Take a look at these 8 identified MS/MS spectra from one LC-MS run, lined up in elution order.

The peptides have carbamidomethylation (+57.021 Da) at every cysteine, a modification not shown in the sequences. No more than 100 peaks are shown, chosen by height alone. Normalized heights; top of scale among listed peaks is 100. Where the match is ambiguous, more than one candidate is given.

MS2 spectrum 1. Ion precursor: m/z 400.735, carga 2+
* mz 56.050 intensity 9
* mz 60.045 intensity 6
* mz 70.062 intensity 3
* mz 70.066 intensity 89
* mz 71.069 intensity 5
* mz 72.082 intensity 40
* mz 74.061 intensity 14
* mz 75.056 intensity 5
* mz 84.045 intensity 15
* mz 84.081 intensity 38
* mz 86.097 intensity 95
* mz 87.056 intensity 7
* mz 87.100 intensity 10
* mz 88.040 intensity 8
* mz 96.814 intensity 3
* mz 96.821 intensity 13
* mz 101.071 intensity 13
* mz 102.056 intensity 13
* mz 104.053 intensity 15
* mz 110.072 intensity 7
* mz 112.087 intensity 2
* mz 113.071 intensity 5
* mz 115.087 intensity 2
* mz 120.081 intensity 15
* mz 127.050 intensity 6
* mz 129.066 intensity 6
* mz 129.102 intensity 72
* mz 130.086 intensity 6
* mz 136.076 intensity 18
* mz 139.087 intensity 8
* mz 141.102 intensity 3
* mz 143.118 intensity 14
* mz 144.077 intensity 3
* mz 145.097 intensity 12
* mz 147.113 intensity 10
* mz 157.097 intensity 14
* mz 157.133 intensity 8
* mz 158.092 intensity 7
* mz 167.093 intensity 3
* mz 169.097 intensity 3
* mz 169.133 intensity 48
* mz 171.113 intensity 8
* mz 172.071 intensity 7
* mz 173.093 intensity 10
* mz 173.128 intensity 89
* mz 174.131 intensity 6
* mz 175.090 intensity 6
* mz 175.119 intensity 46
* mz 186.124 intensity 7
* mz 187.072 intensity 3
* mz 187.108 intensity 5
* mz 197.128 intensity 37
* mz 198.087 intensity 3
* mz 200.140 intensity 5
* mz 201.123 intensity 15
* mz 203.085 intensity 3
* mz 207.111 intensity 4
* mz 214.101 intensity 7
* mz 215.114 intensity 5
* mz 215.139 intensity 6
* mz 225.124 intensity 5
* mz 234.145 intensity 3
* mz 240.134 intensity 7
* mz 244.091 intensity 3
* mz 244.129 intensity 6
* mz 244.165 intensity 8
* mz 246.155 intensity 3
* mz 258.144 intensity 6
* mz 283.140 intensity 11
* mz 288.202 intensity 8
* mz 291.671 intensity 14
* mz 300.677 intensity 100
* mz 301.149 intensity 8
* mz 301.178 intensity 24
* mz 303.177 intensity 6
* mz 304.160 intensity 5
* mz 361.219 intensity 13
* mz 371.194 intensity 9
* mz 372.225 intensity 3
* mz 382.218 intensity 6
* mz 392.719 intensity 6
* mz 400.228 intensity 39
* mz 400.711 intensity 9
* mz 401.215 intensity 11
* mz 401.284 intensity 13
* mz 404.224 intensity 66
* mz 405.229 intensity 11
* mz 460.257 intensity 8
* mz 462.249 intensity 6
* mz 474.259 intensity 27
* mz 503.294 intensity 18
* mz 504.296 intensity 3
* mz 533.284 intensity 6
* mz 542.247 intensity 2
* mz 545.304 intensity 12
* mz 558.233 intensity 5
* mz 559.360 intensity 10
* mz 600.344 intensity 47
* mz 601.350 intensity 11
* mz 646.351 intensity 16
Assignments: a1 60.05, Imm-P 70.07, Imm-P 13C 71.07, Imm-V 72.08, Imm-T 74.06, Imm-L/I 86.10, Imm-L/I 13C 87.10, int(GA-CO) 101.07, Imm-R-NH3 112.09, int(GA) 129.07, y1-NH3 158.09, int(PV-CO) 169.13, a2 173.13, a2 13C 174.13, y1 175.12, int(PV) 197.13, b2 201.12, int(VTG-H2O) 240.13, y2 246.16, int(VTG) 258.14, y6-H2O++ 291.67, y6++ 300.68, y6++ 13C 301.18, y3 303.18, y4 404.22, y4 13C 405.23, y5 503.29, y5 13C 504.30, y6 600.34, y6 13C 601.35
Peptide call: SLPVTGAR (99%)
PTMs: none | Formula: C34H61N11O11 | Calculated mass: 799.4552 Da

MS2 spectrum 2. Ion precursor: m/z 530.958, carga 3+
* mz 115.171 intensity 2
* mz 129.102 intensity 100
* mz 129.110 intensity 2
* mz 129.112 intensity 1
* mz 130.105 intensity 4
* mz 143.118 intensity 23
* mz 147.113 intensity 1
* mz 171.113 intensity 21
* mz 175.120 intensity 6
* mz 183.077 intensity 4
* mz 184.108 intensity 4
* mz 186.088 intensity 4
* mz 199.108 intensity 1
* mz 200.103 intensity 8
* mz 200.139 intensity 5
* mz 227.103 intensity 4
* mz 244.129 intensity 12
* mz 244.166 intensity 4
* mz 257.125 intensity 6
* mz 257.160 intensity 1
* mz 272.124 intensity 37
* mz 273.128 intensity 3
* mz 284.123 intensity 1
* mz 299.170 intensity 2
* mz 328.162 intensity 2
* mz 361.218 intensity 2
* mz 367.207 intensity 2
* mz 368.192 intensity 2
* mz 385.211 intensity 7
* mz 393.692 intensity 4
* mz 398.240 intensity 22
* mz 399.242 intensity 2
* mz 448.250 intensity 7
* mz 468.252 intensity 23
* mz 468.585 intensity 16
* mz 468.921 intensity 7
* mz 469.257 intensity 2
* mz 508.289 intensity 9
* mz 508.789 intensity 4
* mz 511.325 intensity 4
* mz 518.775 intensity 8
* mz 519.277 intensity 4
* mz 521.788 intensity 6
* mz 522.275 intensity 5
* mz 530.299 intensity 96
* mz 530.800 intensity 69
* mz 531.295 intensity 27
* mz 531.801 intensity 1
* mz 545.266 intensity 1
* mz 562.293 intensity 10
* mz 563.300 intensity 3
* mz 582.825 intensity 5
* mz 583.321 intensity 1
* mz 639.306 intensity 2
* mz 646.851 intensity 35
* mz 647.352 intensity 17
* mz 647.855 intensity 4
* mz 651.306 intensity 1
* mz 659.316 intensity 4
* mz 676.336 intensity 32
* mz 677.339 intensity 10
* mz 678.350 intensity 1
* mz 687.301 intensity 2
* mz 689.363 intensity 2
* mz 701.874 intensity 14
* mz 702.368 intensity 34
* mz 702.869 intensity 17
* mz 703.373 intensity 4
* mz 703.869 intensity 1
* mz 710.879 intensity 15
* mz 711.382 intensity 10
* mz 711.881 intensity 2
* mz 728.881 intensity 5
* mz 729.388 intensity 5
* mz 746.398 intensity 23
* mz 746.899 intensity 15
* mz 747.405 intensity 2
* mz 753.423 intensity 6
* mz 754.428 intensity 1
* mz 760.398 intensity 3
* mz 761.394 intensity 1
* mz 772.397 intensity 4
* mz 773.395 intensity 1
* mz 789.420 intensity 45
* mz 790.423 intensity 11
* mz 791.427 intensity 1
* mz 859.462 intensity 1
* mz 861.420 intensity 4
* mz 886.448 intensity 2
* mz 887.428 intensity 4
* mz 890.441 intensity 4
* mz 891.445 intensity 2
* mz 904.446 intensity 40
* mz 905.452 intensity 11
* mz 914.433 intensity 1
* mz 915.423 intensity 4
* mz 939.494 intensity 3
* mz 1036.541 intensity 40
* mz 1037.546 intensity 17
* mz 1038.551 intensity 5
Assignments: y1-H2O 129.10, y1-H2O 13C 130.11, a2 143.12, y1 147.11, b2 171.11, y2 244.17, int(AQG) 257.13, int(GAK) 257.16, int(PGE) 284.12, b3 299.17, int(AQGA) 328.16, y4 398.24, y4 13C 399.24, y5 511.33, y11++ 518.78, y11++ 13C 519.28, y12++ 582.83, y12++ 13C 583.32, y14++ 646.85, y14++ 13C 647.35, y14++ 13C2 647.86, y15-H2O++ 701.87, y15-NH3++ 702.37, y15-NH3++ 13C 702.87, y15-NH3++ 13C2 703.37, y15-NH3++ 13C3 703.87, y15++ 710.88, y15++ 13C 711.38, y15++ 13C2 711.88, y16++ 746.40, y16++ 13C 746.90, y16++ 13C2 747.41, y8 753.42, y8 13C 754.43, y10 939.49, y11 1036.54, y11 13C 1037.55, y11 13C2 1038.55
Peptide call: VAQGAKPGEGGQLPGPK (99%)
PTMs: none | Formula: C69H115N21O22 | Calculated mass: 1589.8526 Da

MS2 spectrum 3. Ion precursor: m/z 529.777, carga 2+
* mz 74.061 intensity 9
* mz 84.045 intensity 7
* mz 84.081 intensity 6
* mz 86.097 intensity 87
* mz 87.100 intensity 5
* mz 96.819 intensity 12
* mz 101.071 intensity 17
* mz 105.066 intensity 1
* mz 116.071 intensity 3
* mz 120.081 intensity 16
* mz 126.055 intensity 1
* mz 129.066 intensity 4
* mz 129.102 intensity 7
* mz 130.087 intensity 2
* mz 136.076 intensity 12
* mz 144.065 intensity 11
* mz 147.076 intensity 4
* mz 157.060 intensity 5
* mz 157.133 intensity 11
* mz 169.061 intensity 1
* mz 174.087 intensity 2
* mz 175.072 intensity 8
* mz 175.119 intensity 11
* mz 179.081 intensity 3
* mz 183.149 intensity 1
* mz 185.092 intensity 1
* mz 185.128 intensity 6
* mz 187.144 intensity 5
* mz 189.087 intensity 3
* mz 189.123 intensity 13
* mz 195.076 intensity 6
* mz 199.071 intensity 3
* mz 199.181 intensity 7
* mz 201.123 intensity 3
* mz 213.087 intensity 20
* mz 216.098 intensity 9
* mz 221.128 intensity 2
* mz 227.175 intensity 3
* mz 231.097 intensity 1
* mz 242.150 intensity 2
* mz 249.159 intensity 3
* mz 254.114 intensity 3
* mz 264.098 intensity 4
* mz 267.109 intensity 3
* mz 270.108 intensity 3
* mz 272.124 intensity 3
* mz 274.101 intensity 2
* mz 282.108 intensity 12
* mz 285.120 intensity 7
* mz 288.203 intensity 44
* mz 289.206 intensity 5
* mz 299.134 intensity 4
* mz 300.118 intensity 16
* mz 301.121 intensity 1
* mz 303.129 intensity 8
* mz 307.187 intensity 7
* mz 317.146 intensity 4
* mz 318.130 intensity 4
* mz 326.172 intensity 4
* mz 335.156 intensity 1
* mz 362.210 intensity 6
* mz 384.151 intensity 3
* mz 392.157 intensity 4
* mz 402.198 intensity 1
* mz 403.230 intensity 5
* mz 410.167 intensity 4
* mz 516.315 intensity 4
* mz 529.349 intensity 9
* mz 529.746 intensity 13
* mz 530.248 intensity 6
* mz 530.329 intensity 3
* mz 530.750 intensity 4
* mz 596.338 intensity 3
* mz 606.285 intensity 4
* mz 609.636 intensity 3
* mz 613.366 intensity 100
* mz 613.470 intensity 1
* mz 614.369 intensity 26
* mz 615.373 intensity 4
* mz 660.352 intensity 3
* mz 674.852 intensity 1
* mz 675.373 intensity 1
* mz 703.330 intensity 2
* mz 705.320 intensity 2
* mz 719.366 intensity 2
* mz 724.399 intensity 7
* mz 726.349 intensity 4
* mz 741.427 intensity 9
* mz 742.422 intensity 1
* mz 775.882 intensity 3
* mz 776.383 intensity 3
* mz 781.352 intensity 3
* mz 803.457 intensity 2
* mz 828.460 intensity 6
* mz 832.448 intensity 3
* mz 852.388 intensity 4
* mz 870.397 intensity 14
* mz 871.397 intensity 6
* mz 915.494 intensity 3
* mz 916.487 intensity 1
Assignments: Imm-T 74.06, Imm-Q-NH3 84.05, Imm-L/I 86.10, Imm-L/I 13C 87.10, Imm-Q 101.07, a1 116.07, b1 144.07, int(SS-CO) 147.08, int(SS-H2O) 157.06, int(SS) 175.07, y1 175.12, b2-H2O 213.09, int(SQ) 216.10, b2 231.10, int(SSQ-H2O) 285.12, y2 288.20, y2 13C 289.21, b3-H2O 300.12, b3-H2O 13C 301.12, int(SSQ) 303.13, y5++ 307.19, b3 318.13, int(PLD) 326.17, y6-H2O++ 362.21, y3 403.23, y4 516.32, y5-NH3 596.34, y5 613.37, y5 13C 614.37, y5 13C2 615.37, y6-NH3 724.40, y6 741.43, y7 828.46, y8 915.49
Peptide call: [+42.0106]-TSSQPLDLR (99%)
PTMs: acetylation on the N-terminus | Formula: C44H75N13O17 | Calculated mass: 1057.5404 Da

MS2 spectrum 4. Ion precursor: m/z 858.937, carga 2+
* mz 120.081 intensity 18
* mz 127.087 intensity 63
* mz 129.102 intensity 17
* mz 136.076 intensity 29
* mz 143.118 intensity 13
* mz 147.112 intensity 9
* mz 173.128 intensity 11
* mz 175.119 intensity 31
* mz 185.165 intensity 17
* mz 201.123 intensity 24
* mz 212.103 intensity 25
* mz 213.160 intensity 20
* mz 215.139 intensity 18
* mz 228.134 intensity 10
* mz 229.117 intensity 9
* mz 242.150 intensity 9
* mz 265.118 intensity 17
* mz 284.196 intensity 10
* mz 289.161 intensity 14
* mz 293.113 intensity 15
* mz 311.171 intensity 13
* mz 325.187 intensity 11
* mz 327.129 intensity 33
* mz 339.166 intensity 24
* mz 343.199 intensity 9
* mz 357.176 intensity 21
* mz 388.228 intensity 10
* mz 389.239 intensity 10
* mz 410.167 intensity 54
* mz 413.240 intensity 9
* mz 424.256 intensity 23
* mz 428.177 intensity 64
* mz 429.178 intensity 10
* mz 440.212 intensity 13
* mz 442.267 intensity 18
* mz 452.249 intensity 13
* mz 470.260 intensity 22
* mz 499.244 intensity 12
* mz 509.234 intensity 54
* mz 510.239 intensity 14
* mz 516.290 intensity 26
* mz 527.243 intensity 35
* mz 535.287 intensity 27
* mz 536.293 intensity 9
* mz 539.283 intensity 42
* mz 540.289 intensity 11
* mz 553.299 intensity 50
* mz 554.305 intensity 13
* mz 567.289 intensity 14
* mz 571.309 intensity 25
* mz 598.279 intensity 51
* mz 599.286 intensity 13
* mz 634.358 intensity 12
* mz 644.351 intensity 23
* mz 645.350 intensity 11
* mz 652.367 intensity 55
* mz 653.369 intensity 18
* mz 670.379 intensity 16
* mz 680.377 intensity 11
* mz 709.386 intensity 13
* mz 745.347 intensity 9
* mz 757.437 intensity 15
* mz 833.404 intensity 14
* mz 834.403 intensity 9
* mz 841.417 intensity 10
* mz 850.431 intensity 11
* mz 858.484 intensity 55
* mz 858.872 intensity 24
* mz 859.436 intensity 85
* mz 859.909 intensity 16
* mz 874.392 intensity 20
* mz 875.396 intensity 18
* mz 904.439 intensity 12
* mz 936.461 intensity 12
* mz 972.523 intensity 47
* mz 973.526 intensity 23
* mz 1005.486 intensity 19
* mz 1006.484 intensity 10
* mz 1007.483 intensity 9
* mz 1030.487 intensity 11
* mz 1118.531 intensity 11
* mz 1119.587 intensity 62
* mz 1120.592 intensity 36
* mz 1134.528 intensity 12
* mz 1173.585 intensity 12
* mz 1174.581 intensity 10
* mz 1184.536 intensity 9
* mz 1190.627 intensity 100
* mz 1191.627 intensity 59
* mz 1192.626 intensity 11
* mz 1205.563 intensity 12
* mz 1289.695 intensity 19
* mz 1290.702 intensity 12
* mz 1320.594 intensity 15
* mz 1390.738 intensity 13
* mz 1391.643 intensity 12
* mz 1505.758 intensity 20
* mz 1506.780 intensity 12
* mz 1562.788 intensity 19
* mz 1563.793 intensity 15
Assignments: y1 175.12, a2 185.17, b2 213.16, y7 833.40, y7 13C 834.40, precursor-NH3++ 850.43, y8 904.44, y9 1005.49, y9 13C 1006.48, y9 13C2 1007.48, y10 1134.53, y11 1205.56, y12 1320.59, y13 1391.64
Peptide call: LVLADAETATDAELER (90%)
PTMs: none | Formula: C72H121N19O29 | Calculated mass: 1715.8578 Da

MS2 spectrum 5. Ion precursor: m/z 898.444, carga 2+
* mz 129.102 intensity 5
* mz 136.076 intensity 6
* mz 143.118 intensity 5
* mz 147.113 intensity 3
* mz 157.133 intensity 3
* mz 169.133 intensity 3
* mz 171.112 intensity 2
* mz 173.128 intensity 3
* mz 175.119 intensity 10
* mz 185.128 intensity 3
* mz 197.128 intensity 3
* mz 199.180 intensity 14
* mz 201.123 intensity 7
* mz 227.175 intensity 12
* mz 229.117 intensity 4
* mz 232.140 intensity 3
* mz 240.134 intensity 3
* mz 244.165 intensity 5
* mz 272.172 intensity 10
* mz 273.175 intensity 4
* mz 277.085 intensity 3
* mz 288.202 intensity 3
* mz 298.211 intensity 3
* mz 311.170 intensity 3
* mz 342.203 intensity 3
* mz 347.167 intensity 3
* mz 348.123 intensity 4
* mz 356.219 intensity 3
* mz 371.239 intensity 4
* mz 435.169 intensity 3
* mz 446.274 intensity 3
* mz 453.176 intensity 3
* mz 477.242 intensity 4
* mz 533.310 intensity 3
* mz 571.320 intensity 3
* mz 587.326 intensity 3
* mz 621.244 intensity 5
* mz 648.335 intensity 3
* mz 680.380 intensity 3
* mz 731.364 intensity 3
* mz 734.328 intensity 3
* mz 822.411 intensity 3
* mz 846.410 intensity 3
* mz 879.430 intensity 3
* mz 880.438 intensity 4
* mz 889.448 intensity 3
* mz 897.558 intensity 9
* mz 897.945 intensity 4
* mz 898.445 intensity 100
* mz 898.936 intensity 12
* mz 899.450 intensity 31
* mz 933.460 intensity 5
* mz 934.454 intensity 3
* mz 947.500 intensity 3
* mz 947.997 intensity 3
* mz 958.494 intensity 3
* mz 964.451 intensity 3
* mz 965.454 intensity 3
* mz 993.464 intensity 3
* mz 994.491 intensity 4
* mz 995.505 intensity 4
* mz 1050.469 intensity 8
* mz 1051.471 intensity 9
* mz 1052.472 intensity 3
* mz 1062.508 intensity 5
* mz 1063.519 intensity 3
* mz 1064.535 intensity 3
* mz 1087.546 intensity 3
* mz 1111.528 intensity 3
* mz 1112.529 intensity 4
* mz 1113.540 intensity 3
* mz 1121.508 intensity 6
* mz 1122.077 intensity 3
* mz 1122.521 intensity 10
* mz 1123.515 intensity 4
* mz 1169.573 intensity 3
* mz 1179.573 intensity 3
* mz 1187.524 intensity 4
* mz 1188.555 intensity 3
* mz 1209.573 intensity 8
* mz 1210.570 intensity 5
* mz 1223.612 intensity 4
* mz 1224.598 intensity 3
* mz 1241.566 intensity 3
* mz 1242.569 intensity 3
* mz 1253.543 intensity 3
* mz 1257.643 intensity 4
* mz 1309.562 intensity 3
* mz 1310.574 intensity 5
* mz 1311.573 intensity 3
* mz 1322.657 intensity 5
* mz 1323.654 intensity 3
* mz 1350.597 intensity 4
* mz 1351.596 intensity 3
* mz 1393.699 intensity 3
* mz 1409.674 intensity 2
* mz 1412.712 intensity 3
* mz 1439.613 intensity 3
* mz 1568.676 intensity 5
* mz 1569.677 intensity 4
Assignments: Imm-Y 136.08, y1 175.12, b6 587.33, y6 648.34, precursor-H2O++ 889.45, precursor++ 898.45, y9 933.46, y10 1062.51, y10 13C 1063.52, y11 1209.57, y11 13C 1210.57, y12 1322.66, y12 13C 1323.65, y13 1393.70
Peptide call: YPAAALFEGEVGDVTTR (90%)
PTMs: none | Formula: C80H122N20O27 | Calculated mass: 1794.8788 Da

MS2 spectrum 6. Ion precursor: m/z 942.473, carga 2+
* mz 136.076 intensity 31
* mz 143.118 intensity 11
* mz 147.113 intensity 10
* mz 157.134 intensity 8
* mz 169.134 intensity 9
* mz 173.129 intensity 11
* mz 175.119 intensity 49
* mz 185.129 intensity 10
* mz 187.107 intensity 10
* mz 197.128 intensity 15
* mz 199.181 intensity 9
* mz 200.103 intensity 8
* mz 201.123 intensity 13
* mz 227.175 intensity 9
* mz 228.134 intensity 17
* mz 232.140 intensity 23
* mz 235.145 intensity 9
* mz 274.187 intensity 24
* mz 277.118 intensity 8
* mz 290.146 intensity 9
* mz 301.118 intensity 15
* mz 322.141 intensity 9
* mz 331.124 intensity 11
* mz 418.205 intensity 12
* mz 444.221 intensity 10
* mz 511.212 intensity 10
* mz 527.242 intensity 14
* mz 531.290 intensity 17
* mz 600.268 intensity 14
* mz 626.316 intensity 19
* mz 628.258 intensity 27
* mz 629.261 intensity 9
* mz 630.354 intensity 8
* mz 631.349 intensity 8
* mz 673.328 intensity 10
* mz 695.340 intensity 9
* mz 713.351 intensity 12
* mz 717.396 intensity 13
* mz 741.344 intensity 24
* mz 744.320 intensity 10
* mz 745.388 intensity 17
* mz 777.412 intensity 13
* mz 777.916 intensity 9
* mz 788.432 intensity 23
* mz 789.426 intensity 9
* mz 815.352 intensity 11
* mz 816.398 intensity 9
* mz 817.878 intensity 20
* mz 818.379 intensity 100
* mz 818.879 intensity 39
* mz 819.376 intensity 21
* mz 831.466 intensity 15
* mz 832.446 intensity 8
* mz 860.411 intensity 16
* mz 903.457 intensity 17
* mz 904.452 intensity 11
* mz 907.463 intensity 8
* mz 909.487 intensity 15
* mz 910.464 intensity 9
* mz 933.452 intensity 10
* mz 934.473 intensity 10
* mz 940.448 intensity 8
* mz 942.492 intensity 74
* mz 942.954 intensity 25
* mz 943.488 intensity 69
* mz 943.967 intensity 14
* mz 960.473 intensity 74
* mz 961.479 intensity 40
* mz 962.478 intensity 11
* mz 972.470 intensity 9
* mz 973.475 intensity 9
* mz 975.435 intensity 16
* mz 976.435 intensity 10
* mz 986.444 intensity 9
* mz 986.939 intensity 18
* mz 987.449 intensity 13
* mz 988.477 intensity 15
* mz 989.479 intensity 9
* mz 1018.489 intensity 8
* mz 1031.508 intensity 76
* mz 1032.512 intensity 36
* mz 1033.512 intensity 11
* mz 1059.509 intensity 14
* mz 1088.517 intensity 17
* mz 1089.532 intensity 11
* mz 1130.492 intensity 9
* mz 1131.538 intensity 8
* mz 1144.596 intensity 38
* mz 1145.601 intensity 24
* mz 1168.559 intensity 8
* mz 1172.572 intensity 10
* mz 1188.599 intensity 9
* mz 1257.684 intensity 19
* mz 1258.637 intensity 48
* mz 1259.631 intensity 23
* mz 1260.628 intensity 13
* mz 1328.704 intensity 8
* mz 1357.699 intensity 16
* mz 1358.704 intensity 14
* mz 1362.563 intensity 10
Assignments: y1 175.12, b4 331.12, b6 527.24, b7 626.32, y7 745.39, y15++ 777.41, y15++ 13C 777.92, y8 860.41, b10 909.49, precursor-H2O++ 933.45, y9 975.44, y9 13C 976.44, y10 1088.52, y12 1258.64, y12 13C 1259.63, y12 13C2 1260.63, y13 1357.70, y13 13C 1358.70
Peptide call: SGADPVVGLLDDGADDVLR (99%)
PTMs: none | Formula: C79H130N22O31 | Calculated mass: 1882.9272 Da

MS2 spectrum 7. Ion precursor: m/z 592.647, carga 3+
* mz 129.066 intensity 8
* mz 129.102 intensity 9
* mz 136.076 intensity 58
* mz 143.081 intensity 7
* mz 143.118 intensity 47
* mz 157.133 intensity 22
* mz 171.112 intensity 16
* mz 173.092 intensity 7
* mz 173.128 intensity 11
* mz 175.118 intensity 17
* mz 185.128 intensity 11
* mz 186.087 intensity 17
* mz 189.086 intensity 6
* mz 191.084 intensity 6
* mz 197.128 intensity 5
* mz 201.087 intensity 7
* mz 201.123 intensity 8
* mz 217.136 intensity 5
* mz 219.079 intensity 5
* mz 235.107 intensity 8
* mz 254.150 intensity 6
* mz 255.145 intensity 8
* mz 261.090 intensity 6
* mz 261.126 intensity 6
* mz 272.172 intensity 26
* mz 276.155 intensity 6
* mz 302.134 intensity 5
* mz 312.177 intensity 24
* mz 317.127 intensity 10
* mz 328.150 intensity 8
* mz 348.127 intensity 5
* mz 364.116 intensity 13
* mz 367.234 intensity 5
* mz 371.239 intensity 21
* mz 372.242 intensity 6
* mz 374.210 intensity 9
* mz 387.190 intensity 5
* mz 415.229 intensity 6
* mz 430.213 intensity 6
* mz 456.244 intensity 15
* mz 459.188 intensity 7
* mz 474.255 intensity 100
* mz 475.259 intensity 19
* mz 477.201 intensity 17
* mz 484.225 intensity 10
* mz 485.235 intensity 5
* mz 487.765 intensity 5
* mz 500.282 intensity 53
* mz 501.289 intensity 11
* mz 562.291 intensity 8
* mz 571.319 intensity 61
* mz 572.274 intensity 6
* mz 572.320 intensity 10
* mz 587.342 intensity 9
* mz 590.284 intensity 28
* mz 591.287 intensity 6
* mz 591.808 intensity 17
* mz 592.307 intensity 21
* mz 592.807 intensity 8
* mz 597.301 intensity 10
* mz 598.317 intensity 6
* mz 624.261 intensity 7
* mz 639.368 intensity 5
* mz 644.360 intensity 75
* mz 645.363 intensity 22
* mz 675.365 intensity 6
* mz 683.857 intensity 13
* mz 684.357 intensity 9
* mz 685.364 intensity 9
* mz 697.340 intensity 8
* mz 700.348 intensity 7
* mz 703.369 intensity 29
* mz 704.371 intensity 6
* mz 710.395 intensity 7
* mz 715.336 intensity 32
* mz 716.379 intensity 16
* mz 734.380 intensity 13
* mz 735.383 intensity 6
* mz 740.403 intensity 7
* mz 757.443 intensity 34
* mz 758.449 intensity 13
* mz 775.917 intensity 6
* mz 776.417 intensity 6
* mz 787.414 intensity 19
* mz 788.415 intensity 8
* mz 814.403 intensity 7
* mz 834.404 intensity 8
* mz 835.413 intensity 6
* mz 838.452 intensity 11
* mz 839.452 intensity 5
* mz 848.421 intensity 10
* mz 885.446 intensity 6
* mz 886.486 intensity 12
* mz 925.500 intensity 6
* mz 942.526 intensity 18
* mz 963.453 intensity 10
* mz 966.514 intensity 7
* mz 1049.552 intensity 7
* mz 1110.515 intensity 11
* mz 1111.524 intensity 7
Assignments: y1-H2O 129.10, a2 189.09, y2 276.16, int(MGQ) 317.13, int(PTE) 328.15, b3 364.12, int(M[+15.9949]LL) 374.21, int(LMGQ) 430.21, y4-H2O 456.24, b4-H2O 459.19, y4 474.26, y4 13C 475.26, b4 477.20, a5 562.29, b5-H2O 572.27, y5 587.34, b5 590.28, b5 13C 591.29, b6-CH4SO 639.37, y6 644.36, y6 13C 645.36, b6-H2O 685.36, b6 703.37, b6 13C 704.37, y7 757.44, y7 13C 758.45, b7 834.40, b7 13C 835.41, y9-NH3 925.50, y9 942.53
Peptide call: SEM[+15.9949]LLLMGQLGIPTEK (99%)
PTMs: oxidation on M3 | Formula: C77H134N18O25S2 | Calculated mass: 1774.9209 Da
Apparently also in the isolation window: GIFSMEFDNYAEVPR [z=3] - b2 171.11, y1 175.12, y2 272.17, y3 371.24, y4 500.28, y5 571.32, y6 734.38, y7 848.42, y8 963.45, y9 1110.52

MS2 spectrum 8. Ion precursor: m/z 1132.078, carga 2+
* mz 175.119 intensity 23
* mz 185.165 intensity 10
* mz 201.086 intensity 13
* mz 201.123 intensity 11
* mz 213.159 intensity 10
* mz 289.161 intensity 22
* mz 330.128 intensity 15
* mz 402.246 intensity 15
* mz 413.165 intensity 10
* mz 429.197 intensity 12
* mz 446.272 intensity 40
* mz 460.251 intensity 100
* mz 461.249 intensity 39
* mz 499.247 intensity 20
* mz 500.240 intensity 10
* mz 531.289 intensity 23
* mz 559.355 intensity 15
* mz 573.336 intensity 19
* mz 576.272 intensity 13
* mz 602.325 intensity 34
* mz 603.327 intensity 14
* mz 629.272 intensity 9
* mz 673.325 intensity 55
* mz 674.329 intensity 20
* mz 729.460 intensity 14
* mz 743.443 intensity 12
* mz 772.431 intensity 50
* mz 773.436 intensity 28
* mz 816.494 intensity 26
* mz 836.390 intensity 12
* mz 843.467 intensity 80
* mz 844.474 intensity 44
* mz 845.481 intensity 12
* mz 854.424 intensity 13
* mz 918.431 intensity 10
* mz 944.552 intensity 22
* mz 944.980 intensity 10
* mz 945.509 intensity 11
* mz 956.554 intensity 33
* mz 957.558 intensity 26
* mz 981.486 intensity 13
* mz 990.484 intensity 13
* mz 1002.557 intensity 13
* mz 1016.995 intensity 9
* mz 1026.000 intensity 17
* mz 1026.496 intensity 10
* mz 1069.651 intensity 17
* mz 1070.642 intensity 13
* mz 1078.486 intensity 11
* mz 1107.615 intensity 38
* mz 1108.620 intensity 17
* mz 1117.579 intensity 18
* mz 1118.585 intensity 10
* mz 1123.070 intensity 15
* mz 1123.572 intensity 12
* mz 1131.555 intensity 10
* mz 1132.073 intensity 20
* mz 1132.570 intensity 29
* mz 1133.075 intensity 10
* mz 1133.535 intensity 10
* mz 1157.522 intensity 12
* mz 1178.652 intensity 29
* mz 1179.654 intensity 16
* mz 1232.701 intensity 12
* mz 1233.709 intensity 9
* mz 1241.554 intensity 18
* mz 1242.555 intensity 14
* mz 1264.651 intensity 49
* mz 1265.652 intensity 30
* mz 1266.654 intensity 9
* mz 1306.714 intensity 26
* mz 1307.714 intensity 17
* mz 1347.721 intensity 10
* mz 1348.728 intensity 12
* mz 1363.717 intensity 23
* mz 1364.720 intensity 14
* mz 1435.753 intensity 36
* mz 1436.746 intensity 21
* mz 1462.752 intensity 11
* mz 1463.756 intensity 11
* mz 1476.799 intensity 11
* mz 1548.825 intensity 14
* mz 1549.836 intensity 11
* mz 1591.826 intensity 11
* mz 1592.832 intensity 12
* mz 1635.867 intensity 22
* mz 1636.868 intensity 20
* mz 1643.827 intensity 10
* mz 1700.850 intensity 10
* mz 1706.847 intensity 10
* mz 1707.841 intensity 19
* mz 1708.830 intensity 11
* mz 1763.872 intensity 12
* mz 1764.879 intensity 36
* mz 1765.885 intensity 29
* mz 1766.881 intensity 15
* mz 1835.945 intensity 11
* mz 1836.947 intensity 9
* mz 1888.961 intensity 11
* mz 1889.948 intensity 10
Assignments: y1 175.12, b2 201.12, int(PEAD) 413.17, y4 460.25, y5 573.34, y7 743.44, y18++ 944.98, b10-H2O 981.49, y10 1002.56, y11 1117.58, y11 13C 1118.59, precursor-H2O++ 1123.07, precursor-H2O++ 13C 1123.57, precursor++ 1132.07, precursor++ 13C 1132.57, precursor++ 13C2 1133.08, y12 1264.65, y12 13C 1265.65, y12 13C2 1266.65, y13 1363.72, y13 13C 1364.72, y14 1476.80, y15 1591.83, y15 13C 1592.83, y18 1888.96
Peptide call: SLSSPEADLVFDSTAGLIPTSR (99%)
PTMs: none | Formula: C98H159N25O36 | Calculated mass: 2262.1380 Da
Apparently also in the isolation window: AEEVAESLEQAYQSGLIGTIR [z=2] - b2 201.09, b3 330.13, b4 429.20, y4 446.27, y5 559.36, b6 629.27, y7 729.46, y8 816.49, y9 944.55, y10 1107.62, b11 1157.52, y11 1178.65, y12 1306.71, y13 1435.75, y14 1548.83, y15 1635.87, y17 1835.95

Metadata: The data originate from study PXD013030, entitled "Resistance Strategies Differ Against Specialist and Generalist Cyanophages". Sample conditions: organism: Synechococcus; treatment: uninfected. The sample was digested using trypsin. Which instrument and fragmentation? Q Exactive and HCD.